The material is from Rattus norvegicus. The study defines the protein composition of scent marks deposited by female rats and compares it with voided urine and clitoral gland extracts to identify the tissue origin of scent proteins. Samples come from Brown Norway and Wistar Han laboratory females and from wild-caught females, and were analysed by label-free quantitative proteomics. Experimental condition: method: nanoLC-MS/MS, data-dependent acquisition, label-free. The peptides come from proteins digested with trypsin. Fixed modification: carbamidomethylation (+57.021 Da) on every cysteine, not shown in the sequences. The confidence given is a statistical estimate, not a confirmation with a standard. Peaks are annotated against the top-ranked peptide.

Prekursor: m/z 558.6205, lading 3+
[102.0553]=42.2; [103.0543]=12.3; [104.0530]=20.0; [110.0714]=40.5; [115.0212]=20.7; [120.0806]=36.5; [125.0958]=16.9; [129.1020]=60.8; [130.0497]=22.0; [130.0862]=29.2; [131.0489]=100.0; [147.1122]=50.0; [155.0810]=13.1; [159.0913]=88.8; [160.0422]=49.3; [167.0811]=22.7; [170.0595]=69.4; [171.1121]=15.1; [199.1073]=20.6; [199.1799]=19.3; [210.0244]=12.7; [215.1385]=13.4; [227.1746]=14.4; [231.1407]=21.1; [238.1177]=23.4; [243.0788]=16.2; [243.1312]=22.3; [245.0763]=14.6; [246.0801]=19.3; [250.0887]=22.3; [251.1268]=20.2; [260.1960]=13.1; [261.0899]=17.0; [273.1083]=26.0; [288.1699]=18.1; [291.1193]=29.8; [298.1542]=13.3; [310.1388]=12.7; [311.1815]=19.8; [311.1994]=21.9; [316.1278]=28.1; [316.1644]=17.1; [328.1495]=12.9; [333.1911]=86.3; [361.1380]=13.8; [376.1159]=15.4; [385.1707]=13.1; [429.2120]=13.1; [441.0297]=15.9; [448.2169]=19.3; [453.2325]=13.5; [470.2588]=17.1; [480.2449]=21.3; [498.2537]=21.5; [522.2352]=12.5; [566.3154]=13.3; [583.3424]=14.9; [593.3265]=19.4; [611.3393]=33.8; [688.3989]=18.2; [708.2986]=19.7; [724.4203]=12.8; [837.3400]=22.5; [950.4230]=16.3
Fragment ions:
ion	m/z
Imm-E	102.0553
Imm-M	104.0530
y1-H2O	129.1020
y1-NH3	130.0862
y1	147.1122
Imm-W	159.0913
b2	171.1121
int PTE-H2O	310.1388
y2-NH3	316.1644
int PTE	328.1495
y2	333.1911
int MED	376.1159
int GPTE	385.1707
y3	448.2169
a5	470.2588
b5-H2O	480.2449
b5	498.2537
a6	583.3424
b6-H2O	593.3265
b6	611.3393
y5	708.2986
b7	724.4203
y6	837.3400
y7	950.4230
Likeliest peptide: IGPTELLIEMEDWK
Conf.: very strong, 99%
Mods: none | Molecular formula: C76H120N16O24S | Monoisotopic mass: 1672.8382 Da | Intensity explained: 42% | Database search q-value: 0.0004 | Precursor neutral mass: 1672.840 Da | Residues whose order the peaks leave open: I1-G2, P3-E5, M10-E11